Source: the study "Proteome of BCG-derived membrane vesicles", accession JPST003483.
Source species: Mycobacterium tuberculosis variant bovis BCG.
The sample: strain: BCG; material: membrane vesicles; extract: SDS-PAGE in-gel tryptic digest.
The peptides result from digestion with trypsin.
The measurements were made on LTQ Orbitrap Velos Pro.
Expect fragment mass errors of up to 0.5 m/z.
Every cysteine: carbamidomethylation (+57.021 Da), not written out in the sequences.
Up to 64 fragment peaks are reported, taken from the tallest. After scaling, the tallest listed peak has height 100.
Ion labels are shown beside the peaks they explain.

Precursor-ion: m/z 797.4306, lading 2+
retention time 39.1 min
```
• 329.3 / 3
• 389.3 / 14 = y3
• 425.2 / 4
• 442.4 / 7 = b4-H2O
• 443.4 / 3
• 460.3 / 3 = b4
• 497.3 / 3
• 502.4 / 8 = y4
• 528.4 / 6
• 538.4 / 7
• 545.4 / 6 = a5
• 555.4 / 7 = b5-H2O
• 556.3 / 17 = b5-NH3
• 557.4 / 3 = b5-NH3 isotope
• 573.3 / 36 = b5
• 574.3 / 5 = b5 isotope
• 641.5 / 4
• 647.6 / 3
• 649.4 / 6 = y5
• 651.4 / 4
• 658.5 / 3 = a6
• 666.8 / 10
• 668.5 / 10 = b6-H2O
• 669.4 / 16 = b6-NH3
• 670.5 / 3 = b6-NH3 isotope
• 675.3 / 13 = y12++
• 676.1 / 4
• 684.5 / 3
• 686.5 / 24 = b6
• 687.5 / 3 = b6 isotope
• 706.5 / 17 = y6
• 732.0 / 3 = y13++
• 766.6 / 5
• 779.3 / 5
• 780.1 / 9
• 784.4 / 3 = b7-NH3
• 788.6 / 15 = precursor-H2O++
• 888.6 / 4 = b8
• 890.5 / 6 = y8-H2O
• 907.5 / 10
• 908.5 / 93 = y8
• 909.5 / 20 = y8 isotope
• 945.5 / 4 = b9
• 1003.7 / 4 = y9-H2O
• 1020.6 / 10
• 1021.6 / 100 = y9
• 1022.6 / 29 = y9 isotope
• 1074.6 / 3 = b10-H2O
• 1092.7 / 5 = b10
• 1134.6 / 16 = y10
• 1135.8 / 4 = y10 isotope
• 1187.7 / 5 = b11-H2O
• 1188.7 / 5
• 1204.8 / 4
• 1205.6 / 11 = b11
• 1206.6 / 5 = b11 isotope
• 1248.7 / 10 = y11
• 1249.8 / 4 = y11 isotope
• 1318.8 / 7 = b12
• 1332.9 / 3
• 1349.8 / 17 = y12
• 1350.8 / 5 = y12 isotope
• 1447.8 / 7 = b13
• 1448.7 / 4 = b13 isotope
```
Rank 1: MLTNLIN(+0.98)SGFILEK [0.98]
Modifications: deamidation on N7
Molecular formula: C72H120N16O22S
Calculated mass: 1592.8484 Da
Error: -1.1 ppm
Intensity explained: 85%
Backbone bonds with an ion: 12 of 13
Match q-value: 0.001
Protein's organism: Mycobacterium tuberculosis